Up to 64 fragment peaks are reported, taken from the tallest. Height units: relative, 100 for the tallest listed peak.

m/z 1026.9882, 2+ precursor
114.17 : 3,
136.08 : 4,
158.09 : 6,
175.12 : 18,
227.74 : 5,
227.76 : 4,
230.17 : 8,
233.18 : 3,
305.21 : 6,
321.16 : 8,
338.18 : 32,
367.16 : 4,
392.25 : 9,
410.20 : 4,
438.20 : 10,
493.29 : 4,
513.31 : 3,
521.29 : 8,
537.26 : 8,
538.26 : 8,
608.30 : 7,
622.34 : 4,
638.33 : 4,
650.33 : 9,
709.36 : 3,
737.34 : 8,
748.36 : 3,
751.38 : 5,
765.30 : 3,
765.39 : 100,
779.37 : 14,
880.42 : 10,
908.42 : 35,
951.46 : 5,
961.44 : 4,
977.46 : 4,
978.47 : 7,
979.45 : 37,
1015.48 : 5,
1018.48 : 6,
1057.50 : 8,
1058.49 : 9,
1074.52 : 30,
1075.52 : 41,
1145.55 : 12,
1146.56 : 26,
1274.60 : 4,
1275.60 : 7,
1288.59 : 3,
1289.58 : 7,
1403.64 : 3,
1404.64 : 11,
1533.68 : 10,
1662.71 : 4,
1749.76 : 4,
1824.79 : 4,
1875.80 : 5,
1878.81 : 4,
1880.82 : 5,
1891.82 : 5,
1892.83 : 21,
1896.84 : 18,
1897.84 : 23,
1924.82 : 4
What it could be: {"[TMTpro]-SEEEEAPPDGAVAEYR": "99%"}
Mods: a TMTpro tag on the N-terminus
Elemental formula: C81[13C]7H134N20[15N]2O34
Mass error: +0.5 ppm
Explained intensity: 62%
Bonds covered: 12 of 15
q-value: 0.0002
Precursor neutral mass: 2051.962 Da
Annotated peaks: 175.12 -> y1+ +R, 338.18 -> y2+ +Y, 538.26 -> y4+ +AE, 765.39 -> y7+ +GAV, 880.42 -> y8+ +D, 977.46 -> y9+ +P, 1074.52 -> y10+ +P, 1145.55 -> y11+ +A, 1274.60 -> y12+ +E, 1403.64 -> y13+ +E, 392.25 -> b1+ +[TMTpro]-S, 521.29 -> b2+ +E, 650.33 -> b3+ +E, 779.37 -> b4+ +E, 908.42 -> b5+ +E, 979.45 -> b6+ +A, 1288.59 -> b9+ +PPD, 158.09 -> y1-NH3+, 321.16 -> y2-NH3+, 748.36 -> y7-NH3+, 1057.50 -> y10-NH3+, 961.44 -> b6-H2O+, 1058.49 -> b7-H2O+, 493.29 -> a2+, 622.34 -> a3+, 751.38 -> a4+, 951.46 -> a6+, 1018.48 -> p-NH3++, 367.16 -> internal PPDG, 438.20 -> internal PPDGA, 537.26 -> internal PPDGAV, 136.08 -> imm(Y), 305.21 -> intact tag

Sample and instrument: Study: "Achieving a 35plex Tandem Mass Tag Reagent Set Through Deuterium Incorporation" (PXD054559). The sample originates from Homo sapiens. The sample: material: cells. The proteins were cleaved with trypsin. The data were collected using HCD fragmentation.